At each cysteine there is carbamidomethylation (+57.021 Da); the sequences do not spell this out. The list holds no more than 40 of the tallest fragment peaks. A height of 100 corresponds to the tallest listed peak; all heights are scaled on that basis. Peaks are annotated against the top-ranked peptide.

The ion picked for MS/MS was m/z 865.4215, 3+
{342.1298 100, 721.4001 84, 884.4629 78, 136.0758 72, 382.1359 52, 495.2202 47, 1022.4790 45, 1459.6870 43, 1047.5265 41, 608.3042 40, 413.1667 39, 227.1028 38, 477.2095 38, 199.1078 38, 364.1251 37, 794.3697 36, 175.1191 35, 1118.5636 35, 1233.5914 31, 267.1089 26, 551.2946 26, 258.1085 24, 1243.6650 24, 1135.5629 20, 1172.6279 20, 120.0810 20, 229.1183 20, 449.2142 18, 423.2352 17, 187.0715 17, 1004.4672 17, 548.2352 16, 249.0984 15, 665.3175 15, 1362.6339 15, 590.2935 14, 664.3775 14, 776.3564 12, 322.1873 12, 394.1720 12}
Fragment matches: 175.12 -> y1, 322.19 -> y2, 423.24 -> y3, 551.29 -> y4, 664.38 -> y5, 721.40 -> y6, 884.46 -> y7, 1047.53 -> y8, 1118.56 -> y9, 1233.59 -> y10, 1362.63 -> y11, 1459.69 -> y12, 267.11 -> b2, 382.14 -> b3, 495.22 -> b4, 608.30 -> b5, 794.37 -> b7, 1022.48 -> b9, 1135.56 -> b10, 249.10 -> b2-H2O, 364.13 -> b3-H2O, 477.21 -> b4-H2O, 590.29 -> b5-H2O, 776.36 -> b7-H2O, 1004.47 -> b9-H2O, 187.07 -> GE internal, 199.11 -> PE-CO internal, 227.10 -> PE internal, 229.12 -> DL internal, 342.13 -> PED internal, 413.17 -> PEDA internal, 120.08 -> imm. F, 136.08 -> imm. Y
Leading candidate: EHDLLGELDIPEDAYYGIQTFR
How sure: confident
Mods: none
Formula: C117H172N28O39
Calculated mass: 2593.2336 Da
Precursor error: +3.5 ppm
Explained intensity: 90%
Backbone bonds with an ion: 18 of 21
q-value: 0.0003
Source protein: Aspartate ammonia-lyase, putative (TDE_1993, Q73L72)
Location: 4-25
Measured neutral mass: 2593.243 Da
Order not shown by the fragments: E1-H2, G6-E7, L8-D9

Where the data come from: Material from Treponema denticola ATCC 35405 was analysed. The proteins were cleaved with trypsin. Which instrument and fragmentation? Q Exactive and HCD.